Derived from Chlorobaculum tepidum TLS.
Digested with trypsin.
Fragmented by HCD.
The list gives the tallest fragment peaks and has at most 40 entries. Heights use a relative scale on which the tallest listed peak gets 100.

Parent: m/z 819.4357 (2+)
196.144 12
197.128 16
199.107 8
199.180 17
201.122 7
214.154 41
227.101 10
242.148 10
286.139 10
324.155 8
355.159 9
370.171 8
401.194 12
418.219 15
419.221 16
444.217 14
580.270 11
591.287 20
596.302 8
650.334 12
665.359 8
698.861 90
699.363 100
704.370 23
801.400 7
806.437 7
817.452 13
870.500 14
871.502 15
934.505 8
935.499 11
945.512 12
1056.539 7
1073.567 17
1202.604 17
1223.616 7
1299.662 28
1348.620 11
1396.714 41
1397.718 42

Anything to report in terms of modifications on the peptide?
No.

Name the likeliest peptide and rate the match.
QIPPEQQIIFGPDR
Probability correct: 0.99
Other candidates: none close

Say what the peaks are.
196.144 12 ?
197.128 16 ?
199.107 8 PE-CO internal
199.180 17 ?
201.122 7 ?
214.154 41 a2
227.101 10 PE internal
242.148 10 b2
286.139 10 ?
324.155 8 PPE internal
355.159 9 PEQ internal
370.171 8 y3-NH3
401.194 12 ?
418.219 15 ?
419.221 16 ?
444.217 14 y4
580.270 11 PPEQQ internal
591.287 20 y5
596.302 8 PEQQI internal
650.334 12 y11²⁺
665.359 8 ?
698.861 90 y12²⁺
699.363 100 y12²⁺ 13C
704.370 23 y6
801.400 7 ?
806.437 7 ?
817.452 13 y7
870.500 14 ?
871.502 15 ?
934.505 8 ?
935.499 11 ?
945.512 12 y8
1056.539 7 y9-NH3
1073.567 17 y9
1202.604 17 y10
1223.616 7 ?
1299.662 28 y11
1348.620 11 ?
1396.714 41 y12
1397.718 42 y12 13C

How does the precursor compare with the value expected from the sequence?
With a calculated m/z of 819.4359, the error comes to -0.3 ppm.

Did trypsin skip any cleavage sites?
Zero missed sites.

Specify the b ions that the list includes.
b2.